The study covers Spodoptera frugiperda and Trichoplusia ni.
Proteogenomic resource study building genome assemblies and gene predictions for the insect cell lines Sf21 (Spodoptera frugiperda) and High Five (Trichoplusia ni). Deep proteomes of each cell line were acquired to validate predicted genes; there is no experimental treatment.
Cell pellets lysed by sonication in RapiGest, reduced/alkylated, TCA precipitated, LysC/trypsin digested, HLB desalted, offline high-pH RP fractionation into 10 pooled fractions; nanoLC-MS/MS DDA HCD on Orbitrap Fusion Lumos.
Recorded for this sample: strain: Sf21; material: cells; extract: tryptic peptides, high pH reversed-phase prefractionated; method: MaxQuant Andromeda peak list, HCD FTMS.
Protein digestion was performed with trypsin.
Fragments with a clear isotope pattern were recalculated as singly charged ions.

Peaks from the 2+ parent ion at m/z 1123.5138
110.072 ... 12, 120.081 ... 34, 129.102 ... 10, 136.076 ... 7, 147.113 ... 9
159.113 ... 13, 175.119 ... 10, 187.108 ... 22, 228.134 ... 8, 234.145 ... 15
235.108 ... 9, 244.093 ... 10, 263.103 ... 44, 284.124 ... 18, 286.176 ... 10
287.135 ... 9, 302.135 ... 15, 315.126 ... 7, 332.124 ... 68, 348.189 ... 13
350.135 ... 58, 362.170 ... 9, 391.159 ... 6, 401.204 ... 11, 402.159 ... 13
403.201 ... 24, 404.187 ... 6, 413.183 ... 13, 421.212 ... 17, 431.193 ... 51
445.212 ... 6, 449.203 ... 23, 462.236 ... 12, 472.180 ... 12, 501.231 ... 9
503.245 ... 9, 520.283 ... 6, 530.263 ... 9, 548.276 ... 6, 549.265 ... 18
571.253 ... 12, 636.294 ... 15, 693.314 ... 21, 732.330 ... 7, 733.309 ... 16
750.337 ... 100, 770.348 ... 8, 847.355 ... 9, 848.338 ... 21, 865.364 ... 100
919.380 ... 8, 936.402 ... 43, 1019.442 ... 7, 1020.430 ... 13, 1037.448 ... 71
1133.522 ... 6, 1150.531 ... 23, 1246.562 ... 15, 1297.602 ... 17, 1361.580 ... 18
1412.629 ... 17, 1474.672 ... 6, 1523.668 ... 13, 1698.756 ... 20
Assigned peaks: 147.113 y1 +K, 234.145 y2 +S, 348.189 y3 +N, 462.236 y4 +N, 549.265 y5 +S, 636.294 y6 +S, 693.314 y7 +G, 750.337 y8 +G, 865.364 y9 +N[+0.9840], 936.402 y10 +A, 1037.448 y11 +T, 1150.531 y12 +I, 1297.602 y13 +F, 1412.629 y14 +D, 1698.756 y17 +SAQ, 263.103 b2 +FD, 350.135 b3 +S, 449.203 b4 +V, 548.276 b5 +V, 129.102 y1-H2O, 732.330 y8-H2O, 733.309 y8-NH3, 847.355 y9-H2O, 848.338 y9-NH3, 919.380 y10-NH3, 1019.442 y11-H2O, 1020.430 y11-NH3, 1523.668 y15-NH3, 332.124 b3-H2O, 431.193 b4-H2O, 530.263 b5-H2O, 235.108 a2, 421.212 a4, 159.113 internal-SV-CO, 187.108 internal-SV, 244.093 internal-QD, 284.124 internal-DSV-H2O, 286.176 internal-SVV, 287.135 internal-SAQ, 302.135 internal-DSV, 391.159 internal-QDF, 401.204 internal-DSVV, 402.159 internal-SAQD, 120.081 immonium F
Hits:
* FDSVVSAQDFITAN[+0.9840]GGSSNNSK: 99%
Mods: deamidation on N14 | Explained intensity: 84% | Bond coverage: 18 of 21 | Precursor neutral mass: 2245.013 Da | Order not shown by the fragments: F1-D2, S6-Q8